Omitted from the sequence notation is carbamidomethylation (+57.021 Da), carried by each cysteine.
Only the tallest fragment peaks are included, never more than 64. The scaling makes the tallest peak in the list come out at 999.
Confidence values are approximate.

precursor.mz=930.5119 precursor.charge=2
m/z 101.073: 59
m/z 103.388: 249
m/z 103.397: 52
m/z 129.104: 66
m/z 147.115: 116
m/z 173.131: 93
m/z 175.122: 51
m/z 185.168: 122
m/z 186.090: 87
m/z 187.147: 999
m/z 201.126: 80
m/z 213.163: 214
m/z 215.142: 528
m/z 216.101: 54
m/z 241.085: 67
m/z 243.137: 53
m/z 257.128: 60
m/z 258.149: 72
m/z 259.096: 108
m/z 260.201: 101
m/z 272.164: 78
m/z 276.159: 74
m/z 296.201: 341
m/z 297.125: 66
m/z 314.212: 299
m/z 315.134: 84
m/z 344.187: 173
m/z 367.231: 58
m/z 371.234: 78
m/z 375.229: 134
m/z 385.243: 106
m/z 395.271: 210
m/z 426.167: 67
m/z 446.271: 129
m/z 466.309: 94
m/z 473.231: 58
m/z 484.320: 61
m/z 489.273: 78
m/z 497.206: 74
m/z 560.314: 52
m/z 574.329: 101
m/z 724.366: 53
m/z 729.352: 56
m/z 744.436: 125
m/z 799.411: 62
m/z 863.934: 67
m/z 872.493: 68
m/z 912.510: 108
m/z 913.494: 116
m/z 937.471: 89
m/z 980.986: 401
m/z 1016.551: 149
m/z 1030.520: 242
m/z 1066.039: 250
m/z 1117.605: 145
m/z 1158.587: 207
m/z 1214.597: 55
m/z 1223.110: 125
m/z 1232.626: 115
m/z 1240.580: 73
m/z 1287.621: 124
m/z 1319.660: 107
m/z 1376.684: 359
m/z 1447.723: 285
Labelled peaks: 147.12: y1+, 260.20: y2+, 375.23: y3+, 446.27: y4+, 574.33: y5+, 744.44: y7+, 872.49: y9+, 1016.55: y11+, 1117.61: y12+, 1232.63: y13+, 1319.66: y14+, 1376.68: y15+, 1447.72: y16+, 724.37: y16++, 213.16: b2+, 314.21: b3+, 484.32: b5+, 129.10: y1-H2O+, 296.20: b3-H2O+, 395.27: b4-H2O+, 466.31: b5-H2O+, 185.17: a2+, 186.09: GGA internal, 216.10: AGS internal, 272.16: TVA internal, 315.13: QAD internal, 101.07: Q immonium
Best candidate: VLTVAGSDTSGGAGLQADLK - highly likely
Modifications: none; Formula: C78H134N22O30; Calculated mass: 1858.9636 Da; Error: +24.5 ppm; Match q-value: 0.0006; Precursor neutral mass: 1859.009 Da; Residues the ladder does not order: V1-L2, S10-G11, G12-A13, G14-L15

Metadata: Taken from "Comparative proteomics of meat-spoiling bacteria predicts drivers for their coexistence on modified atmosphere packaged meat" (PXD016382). The sample: material: bacterial cells; medium: meat simulation medium; time: exponential growth phase. Protein digestion was performed with trypsin. How were the spectra acquired? On Q Exactive HF-X, using HCD.